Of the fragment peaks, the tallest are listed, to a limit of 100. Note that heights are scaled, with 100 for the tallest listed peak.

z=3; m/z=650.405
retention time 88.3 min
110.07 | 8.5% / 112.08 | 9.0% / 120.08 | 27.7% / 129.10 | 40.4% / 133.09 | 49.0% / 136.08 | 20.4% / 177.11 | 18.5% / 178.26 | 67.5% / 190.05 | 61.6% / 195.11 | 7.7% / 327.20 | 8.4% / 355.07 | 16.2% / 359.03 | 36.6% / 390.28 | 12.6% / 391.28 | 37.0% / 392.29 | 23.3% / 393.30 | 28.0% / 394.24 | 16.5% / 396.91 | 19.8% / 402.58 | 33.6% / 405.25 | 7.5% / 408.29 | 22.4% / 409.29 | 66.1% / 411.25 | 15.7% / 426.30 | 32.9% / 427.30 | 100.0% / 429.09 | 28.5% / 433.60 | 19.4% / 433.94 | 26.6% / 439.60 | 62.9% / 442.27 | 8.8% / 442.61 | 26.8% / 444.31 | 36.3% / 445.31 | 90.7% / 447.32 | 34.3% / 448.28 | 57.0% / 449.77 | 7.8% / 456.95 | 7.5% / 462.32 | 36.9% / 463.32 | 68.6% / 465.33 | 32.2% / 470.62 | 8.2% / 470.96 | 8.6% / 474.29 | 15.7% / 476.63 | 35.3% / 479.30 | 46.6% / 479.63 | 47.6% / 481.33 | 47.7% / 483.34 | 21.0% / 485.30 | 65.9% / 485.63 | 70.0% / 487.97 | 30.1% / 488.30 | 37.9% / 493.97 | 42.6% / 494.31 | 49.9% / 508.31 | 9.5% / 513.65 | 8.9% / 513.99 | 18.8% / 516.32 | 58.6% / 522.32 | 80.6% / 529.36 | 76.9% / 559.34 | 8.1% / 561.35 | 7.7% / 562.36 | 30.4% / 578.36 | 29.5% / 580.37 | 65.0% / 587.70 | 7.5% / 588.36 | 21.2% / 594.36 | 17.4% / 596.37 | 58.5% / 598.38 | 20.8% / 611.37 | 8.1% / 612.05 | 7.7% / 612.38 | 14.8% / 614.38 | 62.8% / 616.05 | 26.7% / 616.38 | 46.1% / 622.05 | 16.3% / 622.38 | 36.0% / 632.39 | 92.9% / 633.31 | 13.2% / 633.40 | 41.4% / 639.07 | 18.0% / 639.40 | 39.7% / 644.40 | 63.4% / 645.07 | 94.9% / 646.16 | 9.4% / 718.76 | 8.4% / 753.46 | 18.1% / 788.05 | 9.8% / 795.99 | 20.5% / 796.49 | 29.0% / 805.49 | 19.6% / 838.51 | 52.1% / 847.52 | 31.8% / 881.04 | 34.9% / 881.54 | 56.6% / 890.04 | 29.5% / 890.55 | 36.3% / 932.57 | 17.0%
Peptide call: none found

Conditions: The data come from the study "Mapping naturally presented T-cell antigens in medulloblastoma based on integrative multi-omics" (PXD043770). Sample organism: Homo sapiens. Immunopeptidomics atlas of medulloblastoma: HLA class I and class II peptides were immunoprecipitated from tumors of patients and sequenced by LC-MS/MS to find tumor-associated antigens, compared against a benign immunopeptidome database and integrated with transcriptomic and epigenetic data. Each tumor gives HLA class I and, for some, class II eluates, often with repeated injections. Recorded for this sample: material: brain tumor tissue; clinical group: medulloblastoma; extract: HLA class II immunoprecipitation (Tü39 and L243). Digestion protocol: none (no protease). Peptides were fragmented with HCD and the spectra were recorded on Orbitrap Fusion Lumos.